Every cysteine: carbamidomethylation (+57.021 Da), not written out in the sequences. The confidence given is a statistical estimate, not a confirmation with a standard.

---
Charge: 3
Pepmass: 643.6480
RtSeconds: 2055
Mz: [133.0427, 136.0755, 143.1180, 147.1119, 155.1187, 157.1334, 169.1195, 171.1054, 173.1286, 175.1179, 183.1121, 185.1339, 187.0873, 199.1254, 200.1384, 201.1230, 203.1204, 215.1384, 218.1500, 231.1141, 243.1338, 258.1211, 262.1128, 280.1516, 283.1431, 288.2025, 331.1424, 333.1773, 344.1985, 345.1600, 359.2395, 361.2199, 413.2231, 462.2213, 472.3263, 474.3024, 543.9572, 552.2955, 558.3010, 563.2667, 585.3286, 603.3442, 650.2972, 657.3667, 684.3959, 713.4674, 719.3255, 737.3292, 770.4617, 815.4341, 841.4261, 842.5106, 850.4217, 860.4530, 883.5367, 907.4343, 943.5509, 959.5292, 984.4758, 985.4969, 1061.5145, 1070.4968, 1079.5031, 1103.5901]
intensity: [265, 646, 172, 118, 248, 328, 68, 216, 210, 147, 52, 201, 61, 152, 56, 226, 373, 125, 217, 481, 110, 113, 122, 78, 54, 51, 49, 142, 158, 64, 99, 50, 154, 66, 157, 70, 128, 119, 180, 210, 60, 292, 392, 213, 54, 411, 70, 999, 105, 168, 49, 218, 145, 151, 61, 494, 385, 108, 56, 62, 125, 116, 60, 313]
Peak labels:
m/z 147.1119: y1 +K
m/z 218.1500: y2 +A
m/z 333.1773: y3 +D
m/z 462.2213: y4 +E
m/z 563.2667: y5 +T
m/z 650.2972: y6 +S
m/z 737.3292: y7 +S
m/z 850.4217: y8 +L
m/z 907.4343: y9 +G
m/z 1070.4968: y10 +Y
m/z 231.1141: b2 +VM
m/z 344.1985: b3 +L
m/z 1079.5031: b12
m/z 200.1384: y2-H2O
m/z 201.1230: y2-NH3
m/z 719.3255: y7-H2O
m/z 413.2231: b4-H2O
m/z 841.4261: b10-H2O
m/z 1061.5145: b12-H2O
m/z 203.1204: a2
m/z 136.0755: imm(Y)
Assignment: VMLSIGGGGSYGLSSTEDAK
Estimated probability: 0.99
PTMs: none
Molecular formula: C81H133N21O31S
Calculated monoisotopic mass: 1927.9197 Da
Matched intensity: 46%
Bonds covered: 12 of 19
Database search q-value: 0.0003

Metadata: Origin (species): Musa AAB Group. Sample details: material: fruit pulp; extract: phenol extraction, ammonium acetate precipitation, tryptic digest. Digestion was done with trypsin. Acquired on Q Exactive.